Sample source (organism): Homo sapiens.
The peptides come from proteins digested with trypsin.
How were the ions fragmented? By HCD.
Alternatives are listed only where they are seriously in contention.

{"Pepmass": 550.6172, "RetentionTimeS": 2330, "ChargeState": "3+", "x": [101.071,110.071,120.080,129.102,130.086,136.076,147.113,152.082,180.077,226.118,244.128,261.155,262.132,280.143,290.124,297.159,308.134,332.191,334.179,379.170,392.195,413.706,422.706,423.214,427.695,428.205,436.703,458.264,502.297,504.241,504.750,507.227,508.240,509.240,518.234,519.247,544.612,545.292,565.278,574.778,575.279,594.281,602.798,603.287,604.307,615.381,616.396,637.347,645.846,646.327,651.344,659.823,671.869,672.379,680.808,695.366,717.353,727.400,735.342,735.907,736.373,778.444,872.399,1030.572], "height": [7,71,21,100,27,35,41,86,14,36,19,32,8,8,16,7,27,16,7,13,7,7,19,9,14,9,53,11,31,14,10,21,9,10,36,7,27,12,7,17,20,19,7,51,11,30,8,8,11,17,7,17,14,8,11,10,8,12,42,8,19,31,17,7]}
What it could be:
- [Acetyl]-HQAQIDHYLGLANK, probability 99%
Formula: C73H112N22O22 | Error: -1.4 ppm | Share of listed intensity explained: 71% | Cleavages seen: 12 of 13 | Taxon: Homo sapiens | Residues whose order the peaks leave open: I5-D6
Peak identities: immonium Q at 101.071 | immonium H at 110.071 | y1-18 at 129.102 | y1-17 at 130.086 | immonium Y at 136.076 | y1 at 147.113 | a1 at 152.082 | b1 at 180.077 | y2-17 at 244.128 | y2 at 261.155 | a2 at 280.143 | b2-18 at 290.124 | b2 at 308.134 | y3 at 332.191 | b3 at 379.170 | b7-18^2+ at 427.695 | b7^2+ at 436.703 | y5 at 502.297 | b4 at 507.227 | b8^2+ at 518.234 | parent-18^3+ at 544.612 | b9^2+ at 574.778 | b9^2+ 13C at 575.279 | b10-18^2+ at 594.281 | b10^2+ at 603.287 | y6 at 615.381 | b11^2+ at 659.823 | b6 at 735.342 | y7 at 778.444 | b7 at 872.399